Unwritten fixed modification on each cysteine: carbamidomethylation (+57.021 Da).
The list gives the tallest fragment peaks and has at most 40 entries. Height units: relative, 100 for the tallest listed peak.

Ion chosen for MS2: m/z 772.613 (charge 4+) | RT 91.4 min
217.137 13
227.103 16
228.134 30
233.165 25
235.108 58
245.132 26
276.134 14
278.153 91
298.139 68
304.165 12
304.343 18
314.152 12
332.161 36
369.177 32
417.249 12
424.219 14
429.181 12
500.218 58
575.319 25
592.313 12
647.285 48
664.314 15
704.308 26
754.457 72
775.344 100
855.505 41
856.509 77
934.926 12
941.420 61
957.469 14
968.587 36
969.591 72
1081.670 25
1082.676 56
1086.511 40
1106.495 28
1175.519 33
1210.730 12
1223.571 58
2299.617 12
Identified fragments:
| m/z | ion |
|---|---|
| 278.153 | y2 |
| 592.313 | y5 |
| 957.469 | y8 |
| 1086.511 | y9 |
| 1223.571 | y10 |
| 934.926 | y17++ |
| 298.139 | b3 |
| 369.177 | b4 |
| 500.218 | b5 |
| 647.285 | b6 |
| 775.344 | b7 |
| 1106.495 | b10 |
| 941.420 | b9-H2O |
| 217.137 | internal IM-CO |
| 227.103 | internal PE |
| 235.108 | internal SF |
| 245.132 | internal IM |
| 276.134 | internal FQ |
| 314.152 | internal PSF-H2O |
| 332.161 | internal PSF |
| 429.181 | internal PEAM |
| 704.308 | internal PEAMFQ |
Peptide matches:
* APEAMFQPSFLGMESAGIHETTYNSIMK	90%
Modified residues: none; Share of listed intensity explained: 59%; Bonds covered: 12 of 27; Order not fixed by the main ion series: A1-E3, P8-F10, G12-I18, T21-Y23, N24-I26, M27-K28

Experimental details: Protease for the digest: trypsin. Instrument of acquisition: Q Exactive.